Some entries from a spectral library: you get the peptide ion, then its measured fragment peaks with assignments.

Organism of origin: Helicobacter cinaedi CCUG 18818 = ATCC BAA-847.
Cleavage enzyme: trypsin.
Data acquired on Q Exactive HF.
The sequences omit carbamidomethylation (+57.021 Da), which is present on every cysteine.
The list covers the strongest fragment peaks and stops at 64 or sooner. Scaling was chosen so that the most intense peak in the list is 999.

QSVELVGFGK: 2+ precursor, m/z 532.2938
101.07	80	a1
102.06	87	Imm-E
120.08	219	Imm-F
126.06	59	?
129.07	36	?
129.10	238	y1-H2O
130.09	102	y1-NH3
147.11	168	y1
159.11	31	?
170.09	185	?
171.08	145	?
177.10	33	?
180.08	51	?
181.06	40	?
186.12	161	y2-H2O
187.11	67	y2-NH3
187.14	40	?
188.10	135	a2
198.09	290	b2-H2O
199.07	81	b2-NH3
201.12	53	internal VE-CO
204.13	643	y2
215.14	94	internal EL-CO
216.10	74	b2
229.12	230	internal VE
243.13	41	internal EL
252.13	150	?
270.15	111	?
270.18	37	internal LVG
279.15	62	?
280.13	159	?
297.16	136	b3-H2O
298.14	162	b3-NH3
304.01	211	?
315.17	34	b3
316.15	40	internal SVE
324.19	44	internal VEL-H2O
342.20	75	internal VEL
351.20	274	y3
361.19	40	internal VGFG
373.19	65	?
381.21	37	?
398.20	41	?
399.23	30	internal ELVG
408.22	999	y4
426.20	213	b4-H2O
427.18	292	b4-NH3
429.24	33	internal SVEL
489.29	33	?
507.29	570	y5
511.29	63	?
514.28	82	?
523.29	462	prec-H2O++
539.28	245	b5-H2O
540.27	57	?
620.38	476	y6
638.35	107	b6-H2O
695.37	232	b7-H2O
731.41	183	y7-H2O
749.42	405	y7
814.45	38	?
842.45	38	b8-H2O
848.49	254	y8
935.52	99	y9
Est. probability: 0.99

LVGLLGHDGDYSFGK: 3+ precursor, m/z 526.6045
110.07	140	Imm-H
120.08	193	Imm-F
129.10	224	y1-H2O
130.09	115	y1-NH3
136.08	133	Imm-Y
137.06	150	?
143.12	176	internal GL-CO
147.11	155	y1
149.06	168	?
161.06	181	?
162.07	58	?
167.09	42	internal GH-CO
171.11	95	internal GL
177.05	232	?
185.16	999	a2
186.12	88	y2-H2O
187.11	38	y2-NH3
189.05	58	?
195.09	118	internal GH
199.18	81	internal LL-CO
204.13	345	y2
207.07	103	?
213.16	184	b2
227.17	61	internal LL
244.17	57	?
253.09	62	internal HD
270.18	119	b3
273.11	97	?
284.20	118	internal GLL
285.11	70	?
299.09	43	?
304.01	62	?
308.17	38	internal LGH
310.11	53	internal GHD
351.20	185	y3
423.20	45	internal LGHD
425.14	42	internal HDGD
438.24	104	y4
450.29	84	?
459.14	51	?
478.28	51	?
482.16	55	?
513.22	210	y9++
524.21	72	?
541.73	220	y10++
593.30	48	?
598.27	203	y11++
601.30	152	y5
645.22	45	?
654.81	43	y12++
657.34	201	?
683.32	173	y13++
714.25	44	?
732.86	39	y14++
765.35	65	?
773.35	184	y7
879.32	49	?
888.37	298	y8
928.41	52	?
997.43	80	?
1015.44	72	?
1025.43	132	y9
1082.45	243	y10
1195.53	63	?
Est. probability: 0.99

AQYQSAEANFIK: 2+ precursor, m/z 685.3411
101.07	42	Imm-Q
120.08	103	Imm-F
129.10	124	y1-H2O
130.09	75	y1-NH3
136.08	420	Imm-Y
147.11	154	y1
155.08	47	?
166.05	175	?
172.11	48	a2
181.10	174	?
183.08	484	b2-NH3
200.10	999	b2
201.09	33	internal AE
247.11	82	?
260.20	93	y2
262.12	44	internal NF
264.13	34	internal QY-CO
275.10	103	?
283.14	59	?
288.12	30	internal SAE
292.13	218	internal QY
311.14	29	?
315.13	31	internal EAN
318.15	45	?
333.16	83	internal ANF
346.14	34	b3-NH3
359.16	31	internal SAEA
361.15	31	internal YQS-H2O
363.17	131	b3
379.16	48	internal YQS
380.19	33	?
399.15	37	?
403.16	53	?
407.27	150	y3
462.20	33	internal EANF
470.19	29	?
473.20	40	?
495.26	58	y9-H2O++
504.28	33	y4-NH3
521.31	125	y4
522.30	55	?
533.24	45	?
557.33	32	?
579.25	30	?
584.24	30	?
592.35	195	y5
593.34	67	?
602.26	47	?
603.24	65	?
620.26	101	?
667.41	31	?
721.39	163	y6
731.30	73	?
792.43	211	y7
861.44	48	y8-H2O
862.43	44	y8-NH3
879.46	637	y8
911.39	41	?
989.50	62	y9-H2O
990.49	231	y9-NH3
1007.52	168	y9
1059.54	30	?
1153.54	38	?
1170.58	370	y10
Est. probability: 0.99

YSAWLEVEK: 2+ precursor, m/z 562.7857
110.07	31	?
119.05	65	?
120.08	39	?
129.10	90	y1-H2O
130.09	39	y1-NH3
131.08	27	internal SA-CO
132.08	22	?
136.08	999	Imm-Y
147.11	73	y1
159.08	25	internal SA
159.09	172	Imm-W
171.15	20	?
175.09	23	?
175.12	21	?
178.09	163	?
183.11	19	?
187.09	37	?
197.13	27	?
201.12	25	internal EV-CO
213.88	41	?
216.07	48	?
223.11	310	a2
229.12	67	internal EV
230.13	39	?
233.09	245	b2-H2O
233.13	24	?
240.13	29	?
243.13	84	internal LE
251.10	103	b2
258.12	94	?
258.15	57	y2-H2O
272.18	40	internal WL-CO
276.16	99	y2
300.17	43	internal WL
304.03	60	?
304.13	104	b3-H2O
307.14	70	?
342.21	51	internal LEV
344.15	26	?
345.15	79	internal SAW
371.21	50	internal AWL
375.22	151	y3
420.22	22	?
429.21	89	internal WLE
458.24	45	internal SAWL
471.25	21	internal LEVE
486.26	55	y4-H2O
500.25	61	internal AWLE
504.27	142	y4
552.27	23	?
569.27	22	?
587.28	53	?
599.32	19	?
617.35	241	y5
635.31	37	?
667.30	26	?
780.38	23	?
803.43	170	y6
871.39	20	?
874.47	199	y7
895.41	22	?
961.50	184	y8
972.45	24	?
1010.43	63	?
Est. probability: 0.99